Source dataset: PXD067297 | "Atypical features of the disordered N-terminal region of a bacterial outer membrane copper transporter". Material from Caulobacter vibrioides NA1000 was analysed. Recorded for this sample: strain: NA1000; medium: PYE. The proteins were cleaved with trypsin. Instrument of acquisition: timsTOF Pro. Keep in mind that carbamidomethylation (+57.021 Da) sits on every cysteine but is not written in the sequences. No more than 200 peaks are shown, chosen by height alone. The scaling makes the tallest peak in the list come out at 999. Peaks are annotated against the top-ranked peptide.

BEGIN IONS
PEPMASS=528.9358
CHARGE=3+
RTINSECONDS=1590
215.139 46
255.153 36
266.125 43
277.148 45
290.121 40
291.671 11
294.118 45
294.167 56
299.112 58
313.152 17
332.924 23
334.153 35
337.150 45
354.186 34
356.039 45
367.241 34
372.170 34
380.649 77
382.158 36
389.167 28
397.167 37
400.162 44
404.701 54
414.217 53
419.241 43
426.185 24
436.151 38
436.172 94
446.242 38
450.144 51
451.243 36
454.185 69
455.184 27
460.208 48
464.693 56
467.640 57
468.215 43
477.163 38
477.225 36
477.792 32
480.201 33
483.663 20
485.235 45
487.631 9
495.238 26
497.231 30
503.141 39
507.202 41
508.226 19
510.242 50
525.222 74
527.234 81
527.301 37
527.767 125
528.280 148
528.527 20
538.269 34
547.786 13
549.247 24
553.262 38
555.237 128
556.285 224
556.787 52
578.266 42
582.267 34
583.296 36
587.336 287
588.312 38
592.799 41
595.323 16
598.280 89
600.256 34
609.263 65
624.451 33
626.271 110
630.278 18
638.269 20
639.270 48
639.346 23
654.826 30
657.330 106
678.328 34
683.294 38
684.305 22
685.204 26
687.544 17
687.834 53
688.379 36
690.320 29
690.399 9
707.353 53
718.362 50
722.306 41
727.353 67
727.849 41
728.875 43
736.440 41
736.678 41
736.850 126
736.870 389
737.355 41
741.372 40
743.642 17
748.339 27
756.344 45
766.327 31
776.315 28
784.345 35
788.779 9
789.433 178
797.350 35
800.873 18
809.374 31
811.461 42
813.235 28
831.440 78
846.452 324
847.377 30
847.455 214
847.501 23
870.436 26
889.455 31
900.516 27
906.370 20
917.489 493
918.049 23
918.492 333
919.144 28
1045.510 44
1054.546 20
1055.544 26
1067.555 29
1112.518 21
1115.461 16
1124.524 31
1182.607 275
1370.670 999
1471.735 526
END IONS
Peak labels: 587.336: y5 | 294.167: y5²⁺ | 688.379: y6 | 789.433: y7 | 846.452: y8 | 917.489: y9 | 1054.546: y10 | 556.285: y11²⁺ | 1182.607: y12 | 657.330: y13²⁺ | 1370.670: y14 | 1471.735: y15 | 215.139: b2 | 547.786: y11-NH3²⁺ | 583.296: y12-NH3²⁺ | 727.353: y15-H2O²⁺ | 266.125: internal AGH | 397.167: internal MAGH | 556.787: y11²⁺ M+1 | 727.849: y15-H2O²⁺ M+1 | 847.455: y8 M+1 | 918.492: y9 M+1 | 1055.544: y10 M+1
Leading candidate: ITGMAGHAGTTPMALR, 0.99
PTMs: none
Elemental formula: C66H113N21O20S2
Monoisotopic mass: 1583.7912 Da
Precursor mass error: -3.6 ppm
Explained intensity: 47%
Bonds covered: 11 of 15
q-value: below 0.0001
Source protein: N-carbamoyl-L-amino acid hydrolase (CCNA_02686, A0A0H3CAG9)
Location: 224-239
Taxon: Caulobacter vibrioides
Order not fixed by the main ion series: P12-R16